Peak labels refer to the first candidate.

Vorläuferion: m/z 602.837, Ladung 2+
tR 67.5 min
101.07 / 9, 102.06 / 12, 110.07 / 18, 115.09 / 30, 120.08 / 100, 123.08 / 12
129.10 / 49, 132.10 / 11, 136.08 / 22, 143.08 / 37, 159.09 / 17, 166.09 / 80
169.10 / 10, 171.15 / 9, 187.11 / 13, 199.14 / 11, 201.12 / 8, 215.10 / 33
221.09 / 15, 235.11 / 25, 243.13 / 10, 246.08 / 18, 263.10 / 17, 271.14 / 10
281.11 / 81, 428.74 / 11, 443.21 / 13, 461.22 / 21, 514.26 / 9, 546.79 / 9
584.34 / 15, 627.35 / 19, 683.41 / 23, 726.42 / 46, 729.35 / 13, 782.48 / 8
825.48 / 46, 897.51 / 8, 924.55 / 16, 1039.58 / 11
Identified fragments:
ion	m/z
y1	166.09
y2	281.11
b2	143.08
b4	271.14
b6	514.26
b7	627.35
b8	726.42
b9	825.48
b10	924.55
b11	1039.58
y2-H2O	263.10
a2	115.09
int VV-CO	171.15
int VD-CO	187.11
int VV	199.14
int VD	215.10
immonium F	120.08
Putative IDs:
1. AAAGDKLVVVDF (0.99)
Modified residues: none; Elemental formula: C55H89N13O17; Cleavages seen: 8 of 11; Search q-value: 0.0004; Source protein: Thioredoxin (Txn, P10639); Position in protein: 16-27; Residues whose order the peaks leave open: A3-G4, D5-K6

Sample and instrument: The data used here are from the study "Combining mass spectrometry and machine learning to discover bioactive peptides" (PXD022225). Species of origin: Mus musculus. Recorded for this sample: material: brain; strain: C57BL/KS; genotype: Lepr db/+; health: lean control; time: age 15 weeks. Measurement was carried out with no protease digestion. For these spectra the fragmentation method was HCD.